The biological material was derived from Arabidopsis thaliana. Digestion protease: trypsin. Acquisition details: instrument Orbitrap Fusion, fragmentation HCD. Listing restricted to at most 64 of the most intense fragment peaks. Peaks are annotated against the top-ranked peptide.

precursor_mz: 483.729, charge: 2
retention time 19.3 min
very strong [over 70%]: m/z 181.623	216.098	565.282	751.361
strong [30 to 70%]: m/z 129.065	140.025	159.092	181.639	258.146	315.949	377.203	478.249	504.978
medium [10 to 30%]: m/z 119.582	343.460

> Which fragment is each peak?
[(159.09, "imm. W"), (216.10, "b2"), (258.15, "y2-H2O"), (377.20, "y3"), (478.25, "y4"), (565.28, "y5"), (751.36, "y6")]

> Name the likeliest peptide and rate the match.
TNWSTTEK
Posterior probability: 0.99
Alternative assignments: none found

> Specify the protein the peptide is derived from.
Small ribosomal subunit protein uS2c (rps2, P56797), residues 106 to 113.

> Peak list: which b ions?
b2.